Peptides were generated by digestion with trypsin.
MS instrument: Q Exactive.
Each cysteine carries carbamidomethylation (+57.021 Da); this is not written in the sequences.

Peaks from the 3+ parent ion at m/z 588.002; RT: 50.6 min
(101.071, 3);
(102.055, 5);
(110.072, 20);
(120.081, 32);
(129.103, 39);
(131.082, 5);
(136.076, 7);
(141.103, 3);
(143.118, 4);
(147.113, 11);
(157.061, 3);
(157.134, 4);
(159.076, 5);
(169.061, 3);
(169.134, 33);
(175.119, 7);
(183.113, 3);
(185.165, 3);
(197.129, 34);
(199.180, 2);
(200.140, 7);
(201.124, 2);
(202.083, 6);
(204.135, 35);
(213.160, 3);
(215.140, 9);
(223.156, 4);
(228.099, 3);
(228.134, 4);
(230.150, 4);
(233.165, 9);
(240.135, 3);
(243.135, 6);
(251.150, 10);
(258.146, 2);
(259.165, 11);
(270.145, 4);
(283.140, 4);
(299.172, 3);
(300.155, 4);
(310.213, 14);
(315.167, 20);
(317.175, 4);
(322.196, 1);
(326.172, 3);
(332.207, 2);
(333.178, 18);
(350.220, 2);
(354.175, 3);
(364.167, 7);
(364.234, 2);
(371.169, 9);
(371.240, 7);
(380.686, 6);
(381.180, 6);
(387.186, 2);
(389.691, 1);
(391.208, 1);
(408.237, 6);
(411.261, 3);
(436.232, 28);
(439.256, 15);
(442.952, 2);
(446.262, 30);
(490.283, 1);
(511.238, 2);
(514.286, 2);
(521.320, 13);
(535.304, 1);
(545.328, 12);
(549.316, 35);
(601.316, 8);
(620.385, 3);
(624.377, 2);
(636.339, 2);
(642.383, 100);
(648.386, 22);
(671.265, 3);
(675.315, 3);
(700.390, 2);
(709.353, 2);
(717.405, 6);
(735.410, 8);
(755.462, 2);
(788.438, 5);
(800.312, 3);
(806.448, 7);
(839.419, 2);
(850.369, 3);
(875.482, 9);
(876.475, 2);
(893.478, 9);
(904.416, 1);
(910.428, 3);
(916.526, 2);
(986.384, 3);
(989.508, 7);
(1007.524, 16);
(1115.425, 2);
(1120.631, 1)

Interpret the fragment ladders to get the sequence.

Precursor (3+) at m/z 588.002: neutral mass 1760.984 Da.

We read the y series from the C-terminus, starting from water plus a proton (19.018):
y1 147.113: +128.095 = K
y2 204.135: +57.022 = G
y3 333.178: +129.043 = E
y4 446.262: +113.084 = L/I
y5 545.328: +99.066 = V
y6 642.383: +97.055 = P
y7 755.462: +113.079 = L/I
Step from the final y ion to the whole peptide (MH+): 1006.53 = residues not identified by this step

b series read N-terminus first; origin at a proton (1.007):
b 299.172: +298.165 = residues not identified by this step
b 436.232: +137.060 = H
b 549.316: +113.084 = L/I
b 648.386: +99.070 = V
b 735.410: +87.024 = S
b 806.448: +71.038 = A
b 893.478: +87.030 = S
b 1007.524: +114.046 = N

Sequence with mass gaps: (298.165 Da)HLVSASNLPVLEGK. L is written for L/I.

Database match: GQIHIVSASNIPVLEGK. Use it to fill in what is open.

298.165 Da is GQI, whose residues add up to 298.164.
Calculated mass 1760.978 Da; observed 1760.984 Da.

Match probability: 0.99
Marked peaks:
  101.071 imm. Q
  102.055 imm. E
  110.072 imm. H
  129.103 y1-H2O
  131.082 SA-CO internal
  147.113 y1
  159.076 SA internal
  169.061 b2-NH3
  169.134 PV-CO internal
  185.165 IV-CO internal
  197.129 PV internal
  200.140 NI-CO internal
  202.083 SN internal
  204.135 y2
  213.160 IV internal
  215.140 LE-CO internal
  223.156 IH-CO internal
  228.134 NI internal
  240.135 VSA-H2O internal
  243.135 LE internal
  251.150 IH internal
  258.146 VSA internal
  299.172 b3
  300.155 LEG internal
  310.213 IPV internal
  315.167 y3-H2O
  333.178 y3
  350.220 HIV internal
  364.234 IHI internal
  408.237 a4
  436.232 b4
  439.256 PVLE internal
  446.262 y4
  514.286 y10^2
  521.320 a5
  545.328 y5
  549.316 b5
  620.385 a6
  624.377 y6-H2O
  642.383 y6
  648.386 b6
  717.405 b7-H2O
  735.410 b7
  755.462 y7
  788.438 b8-H2O
  806.448 b8
  875.482 b9-H2O
  876.475 b9-NH3
  893.478 b9
  989.508 b10-H2O
  1007.524 b10
  1120.631 b11
Likely interfering peptide: IFGTTKEWECFCGK (3+, m/z 588.27): y3 364.167, y4 511.238, y5 671.265, y6 800.312, y7 986.384, y8 1115.425